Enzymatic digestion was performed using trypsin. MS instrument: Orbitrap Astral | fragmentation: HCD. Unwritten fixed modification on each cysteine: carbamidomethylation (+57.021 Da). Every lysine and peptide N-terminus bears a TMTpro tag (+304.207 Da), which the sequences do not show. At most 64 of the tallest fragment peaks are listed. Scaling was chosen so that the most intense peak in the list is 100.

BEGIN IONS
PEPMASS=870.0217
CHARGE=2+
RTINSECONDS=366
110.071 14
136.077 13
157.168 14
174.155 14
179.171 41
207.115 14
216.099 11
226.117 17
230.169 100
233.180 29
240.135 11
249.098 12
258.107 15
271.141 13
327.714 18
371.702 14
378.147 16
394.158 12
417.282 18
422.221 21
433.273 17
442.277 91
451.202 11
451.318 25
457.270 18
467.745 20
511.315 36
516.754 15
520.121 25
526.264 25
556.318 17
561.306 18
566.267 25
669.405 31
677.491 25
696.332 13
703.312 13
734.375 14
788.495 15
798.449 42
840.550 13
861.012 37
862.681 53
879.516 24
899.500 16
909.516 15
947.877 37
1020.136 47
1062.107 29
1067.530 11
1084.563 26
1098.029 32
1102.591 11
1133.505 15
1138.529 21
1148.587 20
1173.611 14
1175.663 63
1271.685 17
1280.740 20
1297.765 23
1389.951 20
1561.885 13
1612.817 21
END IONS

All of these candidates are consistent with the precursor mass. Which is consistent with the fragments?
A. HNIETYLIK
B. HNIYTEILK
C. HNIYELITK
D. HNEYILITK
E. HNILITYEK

Pick A, HNIETYLIK. For the b and y ions, the match counts are 9 for A, 6 for B, 5 for C, 4 for D and 5 for E.

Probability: 99%
Explained peaks: 110.07 immonium H; 136.08 immonium Y; 442.28 b1+; 451.32 y1+; 556.32 b2+; 669.41 b3+; 677.49 y3+; 798.45 b4+; 840.55 y4+; 861.01 precursor-H2O++; 899.50 b5+; 1271.69 b8-NH3+; 1280.74 y8-NH3+; 1297.77 y8+